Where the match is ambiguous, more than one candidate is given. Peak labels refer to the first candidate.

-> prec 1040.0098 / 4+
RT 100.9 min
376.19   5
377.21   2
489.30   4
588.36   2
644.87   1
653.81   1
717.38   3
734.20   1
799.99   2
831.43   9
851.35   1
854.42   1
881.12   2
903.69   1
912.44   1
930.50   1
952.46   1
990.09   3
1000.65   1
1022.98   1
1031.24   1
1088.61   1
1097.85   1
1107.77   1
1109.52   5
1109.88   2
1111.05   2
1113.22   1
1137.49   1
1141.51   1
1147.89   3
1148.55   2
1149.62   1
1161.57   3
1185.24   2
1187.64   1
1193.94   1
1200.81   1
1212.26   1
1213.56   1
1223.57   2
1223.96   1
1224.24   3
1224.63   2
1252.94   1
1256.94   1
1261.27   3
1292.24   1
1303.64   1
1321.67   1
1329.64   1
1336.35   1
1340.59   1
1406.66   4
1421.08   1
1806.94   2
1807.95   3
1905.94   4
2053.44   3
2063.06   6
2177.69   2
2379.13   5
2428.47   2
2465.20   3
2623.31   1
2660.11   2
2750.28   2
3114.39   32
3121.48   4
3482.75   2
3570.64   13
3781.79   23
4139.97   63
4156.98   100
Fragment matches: {"y3 +SNR": 376.19, "y6 +EVI": 717.38, "y7 +N": 831.43, "y8 +V": 930.50, "y12": 1406.66, "b12": 1213.56, "b16(2+)": 854.42, "b18 +VV": 1905.94, "b23": 2465.20, "b25 +GT": 2623.31, "b31(3+)": 1109.52, "b34(3+) +NEV": 1223.57, "b35 +I": 3781.79, "b35(3+)": 1261.27, "y24-H2O(2+)": 1321.67, "b25-NH3(2+)": 1303.64, "precursor": 4156.98}
Shortlist:
  AADEVAEGKLNDHFPLVVWQTGSGTQTNM[Oxidation]NVNEVISNR - high
PTMs: oxidation on M29; Formula: C177H278N52O62S; Theoretical neutral mass: 4155.9920 Da; Matched intensity: 45%; Bond coverage: 11 of 37; From protein: Fumarate hydratase, mitochondrial (FH, P07954); Location: 123-160; Precursor neutral mass: 4156.010 Da; Order not fixed by the main ion series: A1-D12, H13-L16, W19-S23, G24-T25, T27-N30, E33-V34, S36-R38

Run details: Species sampled: Homo sapiens. Experimental condition: material: esophageal biopsy. Protein cleavage by trypsin. The peptides were measured on timsTOF Pro 2.